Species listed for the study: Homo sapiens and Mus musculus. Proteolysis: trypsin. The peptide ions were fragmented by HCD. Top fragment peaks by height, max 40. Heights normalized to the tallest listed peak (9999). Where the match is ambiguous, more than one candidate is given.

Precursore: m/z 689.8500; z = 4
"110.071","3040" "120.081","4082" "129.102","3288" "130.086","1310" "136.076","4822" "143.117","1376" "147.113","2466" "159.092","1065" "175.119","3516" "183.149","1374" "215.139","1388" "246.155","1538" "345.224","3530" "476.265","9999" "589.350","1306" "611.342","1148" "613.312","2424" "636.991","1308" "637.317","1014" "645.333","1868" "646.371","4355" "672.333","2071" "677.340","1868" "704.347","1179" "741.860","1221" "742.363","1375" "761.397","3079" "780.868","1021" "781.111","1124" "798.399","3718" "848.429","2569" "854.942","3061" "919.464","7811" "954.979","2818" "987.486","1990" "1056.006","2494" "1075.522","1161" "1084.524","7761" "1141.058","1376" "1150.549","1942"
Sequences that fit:
1. IENHEGVRRFDEILEASDGIMVAR (secure)
Modifications: none | Formula: C117H190N36O39S | Calculated mass: 2755.3712 Da | Intensity explained: 74% | Bond coverage: 13 of 23 | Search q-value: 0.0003 | Precursor neutral mass: 2755.371 Da | Residues the ladder does not order: I1-D11
Peak identities:
- y1 +R, 175.119
- y2 +A, 246.155
- y3 +V, 345.224
- y4 +M, 476.265
- y5 +I, 589.350
- y6 +G, 646.371
- y7 +D, 761.397
- y8 +S, 848.429
- y9 +A, 919.464
- b11^2+, 677.340
- b12^2+ +E, 741.860
- b13^2+ +I, 798.399
- b14^2+ +L, 854.942
- b15^3+ +E, 613.312
- b16^2+ +A, 954.979
- b16^3+, 636.991
- b18^2+ +SD, 1056.006
- b18^3+, 704.347
- b19^2+ +G, 1084.524
- b20^2+ +I, 1141.058
- b19-H2O^2+, 1075.522
- a2, 215.139
- Imm-H, 110.071
- Imm-F, 120.081
- b12^2+ 13C, 742.363